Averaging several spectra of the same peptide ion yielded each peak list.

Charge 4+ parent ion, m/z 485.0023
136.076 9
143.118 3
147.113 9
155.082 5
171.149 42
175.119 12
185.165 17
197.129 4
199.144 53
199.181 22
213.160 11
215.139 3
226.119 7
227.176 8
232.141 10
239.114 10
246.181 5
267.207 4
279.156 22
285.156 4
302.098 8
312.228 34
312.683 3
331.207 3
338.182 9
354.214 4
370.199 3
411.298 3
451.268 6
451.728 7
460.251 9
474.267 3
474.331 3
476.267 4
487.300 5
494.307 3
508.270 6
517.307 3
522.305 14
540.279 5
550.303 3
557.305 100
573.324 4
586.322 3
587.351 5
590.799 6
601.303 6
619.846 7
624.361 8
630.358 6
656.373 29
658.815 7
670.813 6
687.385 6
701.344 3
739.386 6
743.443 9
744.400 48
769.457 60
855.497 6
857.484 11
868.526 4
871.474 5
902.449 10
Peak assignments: {"y(1) +R": 175.119, "y(4) +QAL": 487.300, "y(5) +H": 624.361, "y(5)^2+": 312.683, "y(6) +N(deam)": 739.386, "y(6)^2+": 370.199, "y(7) +Y": 902.449, "y(7)^2+": 451.728, "y(8)^2+ +I": 508.270, "y(10)^2+ +GE": 601.303, "y(11)^2+ +N(deam)": 658.815, "b(2) +TH": 239.114, "b(3) +V": 338.182, "b(4) +L": 451.268, "b(5) +A": 522.305, "b(11)-18^2+": 590.799, "a(5)": 494.307, "imm. Y": 136.076}
Sequence: THVLAVN(deam)GEIYN(deam)HQALR
Estimated confidence: very strong, 99%
Calculated monoisotopic mass: 1935.9803 Da; Bond coverage: 12 of 16; Species: Escherichia coli; Residues the ladder does not order: T1-H2, G8-E9, Q14-L16

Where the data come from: The biological source of the sample is Escherichia coli. Fragmentation used: HCD.